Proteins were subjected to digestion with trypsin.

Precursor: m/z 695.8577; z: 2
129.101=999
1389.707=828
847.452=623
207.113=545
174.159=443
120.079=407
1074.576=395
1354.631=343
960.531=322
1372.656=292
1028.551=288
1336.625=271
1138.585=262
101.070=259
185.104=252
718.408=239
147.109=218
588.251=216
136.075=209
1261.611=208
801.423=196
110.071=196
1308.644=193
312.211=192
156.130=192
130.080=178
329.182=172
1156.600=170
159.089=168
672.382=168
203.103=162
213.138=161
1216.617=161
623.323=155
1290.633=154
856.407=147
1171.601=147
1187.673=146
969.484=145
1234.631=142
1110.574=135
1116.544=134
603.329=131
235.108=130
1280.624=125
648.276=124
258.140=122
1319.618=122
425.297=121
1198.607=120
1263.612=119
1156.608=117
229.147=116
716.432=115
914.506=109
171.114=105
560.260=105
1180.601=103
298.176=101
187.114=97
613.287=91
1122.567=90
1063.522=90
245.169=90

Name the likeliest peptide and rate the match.
SFQNLEHLFQK [0.99]

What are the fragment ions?
101.070: Imm-Q, 110.071: Imm-H, 120.079: Imm-F, 129.101: y1-H2O, 207.113: a2, 235.108: b2, 672.382: y5, 801.423: y6, 914.506: y7, 969.484: b8, 1028.551: y8, 1116.544: b9, 1156.608: y9

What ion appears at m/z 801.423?
It is y6 at m/z 801.423: the last 6 residues (EHLFQK), charge 1+.

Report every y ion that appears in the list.
y5, y6, y7, y8 and y9.